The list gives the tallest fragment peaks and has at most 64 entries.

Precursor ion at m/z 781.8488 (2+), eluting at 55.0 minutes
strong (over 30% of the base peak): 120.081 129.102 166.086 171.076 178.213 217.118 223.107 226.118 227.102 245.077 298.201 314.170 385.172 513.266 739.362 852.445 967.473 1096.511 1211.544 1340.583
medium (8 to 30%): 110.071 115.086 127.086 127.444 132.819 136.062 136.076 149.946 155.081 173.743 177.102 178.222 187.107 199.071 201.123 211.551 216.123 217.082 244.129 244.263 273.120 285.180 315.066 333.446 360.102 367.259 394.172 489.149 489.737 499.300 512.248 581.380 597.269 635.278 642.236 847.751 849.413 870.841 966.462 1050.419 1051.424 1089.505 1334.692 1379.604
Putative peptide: KPSEAPELDEDEGF (99%)
PTMs: none | Precursor mass error: +3.0 ppm | Explained intensity: 43% | Bond coverage: 8 of 13 | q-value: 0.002 | Source protein: Lymphocyte-specific protein 1 (LSP1, P33241) | Location: 68-81 | Stretches of unproven order: K1-A5, P6-E7
Ions assigned: [(166.086, "y1"), (223.107, "y2"), (1050.419, "y9"), (513.266, "b5"), (739.362, "b7"), (852.445, "b8"), (967.473, "b9"), (1096.511, "b10"), (1211.544, "b11"), (1340.583, "b12"), (597.269, "b11-H2O^2+"), (1379.604, "b13-H2O"), (360.102, "internal-DED"), (385.172, "internal-PSEA"), (489.149, "internal-DEDE"), (120.081, "immonium F"), (1051.424, "y9 isotope")]

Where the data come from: Organism(s): Homo sapiens. Sample conditions: extract: HLA-I bound peptides (immunoprecipitation). Digestion: none; peptides measured without protease treatment. Precursors were fragmented using HCD; instrument: Orbitrap Fusion Lumos.